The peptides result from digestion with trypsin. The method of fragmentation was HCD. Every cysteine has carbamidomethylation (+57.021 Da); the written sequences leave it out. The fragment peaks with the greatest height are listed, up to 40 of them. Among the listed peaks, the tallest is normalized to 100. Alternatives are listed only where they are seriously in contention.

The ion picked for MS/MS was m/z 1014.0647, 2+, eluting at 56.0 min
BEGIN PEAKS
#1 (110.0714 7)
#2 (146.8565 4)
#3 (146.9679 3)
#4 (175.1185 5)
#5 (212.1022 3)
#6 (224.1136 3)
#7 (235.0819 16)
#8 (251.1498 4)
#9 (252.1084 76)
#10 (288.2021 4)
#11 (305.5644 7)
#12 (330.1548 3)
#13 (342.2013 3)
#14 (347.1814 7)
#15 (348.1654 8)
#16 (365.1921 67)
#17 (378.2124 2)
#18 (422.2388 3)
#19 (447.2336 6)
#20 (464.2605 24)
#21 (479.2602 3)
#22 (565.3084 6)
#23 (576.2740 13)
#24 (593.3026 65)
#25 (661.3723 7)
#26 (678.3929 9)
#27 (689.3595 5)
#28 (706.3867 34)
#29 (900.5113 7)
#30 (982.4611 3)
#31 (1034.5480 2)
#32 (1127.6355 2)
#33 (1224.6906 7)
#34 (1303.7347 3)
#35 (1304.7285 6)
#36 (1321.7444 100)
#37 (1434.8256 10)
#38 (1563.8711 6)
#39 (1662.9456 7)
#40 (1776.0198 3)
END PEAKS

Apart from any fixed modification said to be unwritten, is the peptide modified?
Nope.

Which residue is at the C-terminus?
Arginine, R.

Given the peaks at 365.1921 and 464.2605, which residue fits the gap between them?
That is a gap of 99.0684, so it matches valine (V) (residue mass 99.0684).

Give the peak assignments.
m/z 175.1185: y1 +R
m/z 288.2021: y2 +L
m/z 1321.7444: y12
m/z 661.3723: y12++
m/z 1434.8256: y13 +I
m/z 1563.8711: y14 +E
m/z 1662.9456: y15 +V
m/z 1776.0198: y16 +L
m/z 252.1084: b2 +NH
m/z 365.1921: b3 +L
m/z 464.2605: b4 +V
m/z 593.3026: b5 +E
m/z 706.3867: b6 +I
m/z 1303.7347: y12-H2O
m/z 1304.7285: y12-NH3
m/z 235.0819: b2-NH3
m/z 347.1814: b3-H2O
m/z 348.1654: b3-NH3
m/z 447.2336: b4-NH3
m/z 576.2740: b5-NH3
m/z 689.3595: b6-NH3
m/z 224.1136: a2
m/z 565.3084: a5
m/z 678.3929: a6
m/z 212.1022: PN internal
m/z 251.1498: HL internal
m/z 342.2013: LVE internal
m/z 422.2388: IPPN internal
m/z 479.2602: HLVE internal
m/z 110.0714: H immonium

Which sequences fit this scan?
NHLVEIPPNLPSSLVELR
Confidence in the match: 99%

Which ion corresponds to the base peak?
The peak at m/z 1321.7444 belongs to y12, i.e. the last 12 residues (PPNLPSSLVELR), charge 1+.

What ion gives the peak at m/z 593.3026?
The ion observed at m/z 593.3026 is b5. It represents the first 5 residues (NHLVE), charge 1+.

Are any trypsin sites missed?
None were missed.